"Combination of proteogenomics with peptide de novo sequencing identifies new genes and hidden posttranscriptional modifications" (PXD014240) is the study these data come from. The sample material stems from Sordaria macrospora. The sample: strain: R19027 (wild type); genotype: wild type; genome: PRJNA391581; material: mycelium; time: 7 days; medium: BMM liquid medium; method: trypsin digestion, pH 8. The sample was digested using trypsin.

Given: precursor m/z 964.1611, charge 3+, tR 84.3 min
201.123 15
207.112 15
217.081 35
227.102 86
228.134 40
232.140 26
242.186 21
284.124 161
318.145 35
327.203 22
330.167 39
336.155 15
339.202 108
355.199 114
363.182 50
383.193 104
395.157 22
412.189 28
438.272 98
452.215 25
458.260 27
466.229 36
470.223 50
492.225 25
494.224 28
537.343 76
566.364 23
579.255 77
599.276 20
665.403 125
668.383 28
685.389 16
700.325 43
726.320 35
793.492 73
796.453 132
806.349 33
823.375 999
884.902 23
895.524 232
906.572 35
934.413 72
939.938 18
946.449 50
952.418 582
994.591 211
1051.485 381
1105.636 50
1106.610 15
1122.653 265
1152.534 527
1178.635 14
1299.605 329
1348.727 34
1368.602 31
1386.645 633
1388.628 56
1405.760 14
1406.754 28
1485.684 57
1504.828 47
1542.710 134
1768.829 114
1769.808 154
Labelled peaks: 201.123 -> int(TV), 217.081 -> b2, 227.102 -> int(PE), 228.134 -> int(QV), 232.140 -> y2, 242.186 -> int(LK), 284.124 -> int(PEG), 318.145 -> int(SFT-H2O), 327.203 -> int(QVV), 330.167 -> b3, 336.155 -> int(SFT), 339.202 -> int(PLQ), 363.182 -> y3, 383.193 -> int(PEGV), 412.189 -> y7++, 438.272 -> int(PLQV), 458.260 -> b4, 470.223 -> int(PEGVS), 492.225 -> y4, 579.255 -> y5, 726.320 -> y6, 796.453 -> b7, 806.349 -> y7-NH3, 823.375 -> y7, 884.902 -> y16++, 895.524 -> b8, 934.413 -> y8-H2O, 939.938 -> y17-H2O++, 952.418 -> y8, 994.591 -> b9, 1051.485 -> y9, 1105.636 -> b10-NH3, 1122.653 -> b10, 1152.534 -> y10, 1299.605 -> y11, 1348.727 -> b12, 1368.602 -> y12-H2O, 1386.645 -> y12, 1405.760 -> b13, 1485.684 -> y13, 1504.828 -> b14, 1542.710 -> y14, 1768.829 -> y16
Proposed peptide: TDLKPLQVVQPEGVSFTVEPFSEMGR (prob. 99%)
PTMs: none
Formula: C129H204N32O41S
Calculated monoisotopic mass: 2889.4582 Da
Mass error: +1.1 ppm
Matched intensity: 86%
Backbone bonds with an ion: 20 of 25
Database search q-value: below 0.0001
Protein match: Amine oxidase (SMACR_08598, A0A8S8ZVK4)
Location: 274-299
Taxon: Sordaria macrospora
Observed mass: 2889.461 Da
Order taken from the database: T1-D2, P5-Q7, P11-E12, G25-R26